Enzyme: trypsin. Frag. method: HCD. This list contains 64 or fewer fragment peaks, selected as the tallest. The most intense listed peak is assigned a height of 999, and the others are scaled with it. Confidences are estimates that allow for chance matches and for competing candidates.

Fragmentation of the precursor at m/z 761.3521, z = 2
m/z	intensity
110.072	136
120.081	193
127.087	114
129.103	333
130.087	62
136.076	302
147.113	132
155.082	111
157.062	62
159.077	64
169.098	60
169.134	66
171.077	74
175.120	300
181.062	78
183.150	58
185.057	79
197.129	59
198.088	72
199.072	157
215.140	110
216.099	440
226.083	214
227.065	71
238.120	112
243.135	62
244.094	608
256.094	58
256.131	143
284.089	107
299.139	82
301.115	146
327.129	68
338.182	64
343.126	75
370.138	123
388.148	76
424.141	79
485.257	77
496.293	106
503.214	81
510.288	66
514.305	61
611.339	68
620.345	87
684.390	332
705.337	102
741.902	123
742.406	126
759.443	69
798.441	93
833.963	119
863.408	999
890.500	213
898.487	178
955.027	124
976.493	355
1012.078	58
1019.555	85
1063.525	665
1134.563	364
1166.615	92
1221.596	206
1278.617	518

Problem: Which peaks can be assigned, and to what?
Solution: 863.408: y7, 1063.525: y9, 244.094: b2, 1278.617: y12, 216.099: a2, 1134.563: y10, 976.493: y8, 136.076: Imm-Y, 175.120: y1, 226.083: b2-H2O, 1221.596: y11, 120.081: Imm-F, 301.115: b3, 370.138: b4-H2O, 215.140: IT internal, 284.089: b3-NH3, 705.337: y5, 485.257: y3, 388.148: b4, 227.065: b2-NH3, 338.182: y2, 159.077: SA internal, 197.129: IT-H2O internal

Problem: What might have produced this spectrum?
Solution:
- NEGSASITGGYFYR (0.99)